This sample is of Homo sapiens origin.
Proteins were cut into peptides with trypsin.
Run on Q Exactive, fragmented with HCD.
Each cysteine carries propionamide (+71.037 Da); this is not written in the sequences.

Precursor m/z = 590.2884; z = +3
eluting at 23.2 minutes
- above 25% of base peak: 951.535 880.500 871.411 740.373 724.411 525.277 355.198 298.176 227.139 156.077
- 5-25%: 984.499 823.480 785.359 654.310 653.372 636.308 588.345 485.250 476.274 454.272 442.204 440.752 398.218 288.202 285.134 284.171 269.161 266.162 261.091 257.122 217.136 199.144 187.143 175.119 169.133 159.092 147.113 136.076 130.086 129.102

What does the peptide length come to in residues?
Length: 16 residues.

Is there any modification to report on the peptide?
None to report.

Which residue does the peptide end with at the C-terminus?
It is histidine (H).

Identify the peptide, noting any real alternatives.
FHISPTGMIMEGAQLH
Certainty: 0.99

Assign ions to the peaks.
y1	156.077
GAQ internal	257.122
y2	269.161
b2	285.134
ISP internal	298.176
b3	398.218
b4	485.250
y5	525.277
y6-18	636.308
b7	740.373
y7	785.359
b8	871.411
b9	984.499

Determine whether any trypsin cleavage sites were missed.
Zero.

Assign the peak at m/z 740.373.
The peak at m/z 740.373 is the ion b7, which here means the first 7 residues (FHISPTG), charge 1+.